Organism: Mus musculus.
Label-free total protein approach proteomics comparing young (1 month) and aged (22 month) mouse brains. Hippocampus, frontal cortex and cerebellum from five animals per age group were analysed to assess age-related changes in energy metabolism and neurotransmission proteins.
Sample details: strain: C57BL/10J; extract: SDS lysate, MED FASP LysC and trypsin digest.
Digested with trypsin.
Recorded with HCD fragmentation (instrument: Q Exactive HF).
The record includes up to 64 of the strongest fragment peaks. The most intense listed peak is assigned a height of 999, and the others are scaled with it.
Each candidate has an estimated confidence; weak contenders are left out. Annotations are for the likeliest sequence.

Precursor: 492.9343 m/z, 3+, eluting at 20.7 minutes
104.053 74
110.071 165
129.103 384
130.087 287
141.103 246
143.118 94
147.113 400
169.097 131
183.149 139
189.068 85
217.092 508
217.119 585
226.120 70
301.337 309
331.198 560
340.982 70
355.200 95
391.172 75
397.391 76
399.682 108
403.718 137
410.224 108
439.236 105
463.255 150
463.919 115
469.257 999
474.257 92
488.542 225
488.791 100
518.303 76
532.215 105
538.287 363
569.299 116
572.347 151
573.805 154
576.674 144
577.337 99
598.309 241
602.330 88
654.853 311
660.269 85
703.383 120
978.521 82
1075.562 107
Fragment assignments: 147.11: y1 +K; 331.20: y3 +PS; 572.35: y5 +LQ; 355.20: y6²⁺ +H; 598.31: y10²⁺; 654.85: y11²⁺ +L; 703.38: y12²⁺ +P; 469.26: y12³⁺; 169.10: b2 +AP; 573.81: b10²⁺; 129.10: y1-H2O; 130.09: y1-NH3; 217.12: y2-NH3; 410.22: y7-H2O²⁺; 141.10: a2; 226.12: internal QP; 110.07: Imm-H
Top hit: APLSRDQHLQPSK
ID confidence: 0.99
Modified residues: none
Chemical formula: C63H105N21O20
Calculated monoisotopic mass: 1475.7845 Da
Matched intensity: 57%
Backbone bonds with an ion: 7 of 12
Source protein: Semaphorin-4A (Sema4a, Q62178)
Protein positions: 727-739
Organism: Mus musculus
Order not shown by the fragments: S4-Q7, L9-Q10, P11-S12